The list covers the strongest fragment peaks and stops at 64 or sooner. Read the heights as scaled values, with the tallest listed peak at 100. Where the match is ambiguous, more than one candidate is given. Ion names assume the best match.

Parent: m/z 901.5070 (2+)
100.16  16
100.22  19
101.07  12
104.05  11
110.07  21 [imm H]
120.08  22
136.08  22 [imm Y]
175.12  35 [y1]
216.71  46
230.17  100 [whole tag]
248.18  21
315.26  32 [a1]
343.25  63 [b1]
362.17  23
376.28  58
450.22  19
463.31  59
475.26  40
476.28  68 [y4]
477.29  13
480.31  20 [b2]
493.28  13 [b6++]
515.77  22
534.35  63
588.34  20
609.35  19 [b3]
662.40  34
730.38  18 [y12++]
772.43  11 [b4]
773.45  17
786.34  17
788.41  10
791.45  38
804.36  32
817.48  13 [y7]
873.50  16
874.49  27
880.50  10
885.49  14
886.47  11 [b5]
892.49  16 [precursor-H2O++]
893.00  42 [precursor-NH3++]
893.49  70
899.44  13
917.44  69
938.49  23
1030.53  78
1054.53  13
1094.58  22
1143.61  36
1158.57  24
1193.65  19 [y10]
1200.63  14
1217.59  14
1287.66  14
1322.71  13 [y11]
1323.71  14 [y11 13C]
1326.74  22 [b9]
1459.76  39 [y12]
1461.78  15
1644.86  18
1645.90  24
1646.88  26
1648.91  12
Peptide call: [TMT6plex]-IHEYNVLLDTLSR
Probability: 99%
Mods: a TMT 6/10/11-plex tag on the N-terminus
Error: +3.2 ppm
Backbone bonds with an ion: 8 of 12
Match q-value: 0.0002
Protein: Alpha-2-macroglobulin receptor-associated protein (Lrpap1, Q99068)
Residues: 186-198
Species: Rattus norvegicus
Measured neutral mass: 1800.999 Da
Order not fixed by the main ion series: L7-D9, T10-S12

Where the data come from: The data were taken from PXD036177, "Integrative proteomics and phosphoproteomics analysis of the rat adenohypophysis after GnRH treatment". In terms of species, the sample is from Rattus norvegicus. Recorded for this sample: material: adenohypophysis; multiplexed conditions: negative control and GnRH (gonadorelin) treated. Protein digestion was performed with trypsin. Instrument: Q Exactive HF (fragmentation by HCD).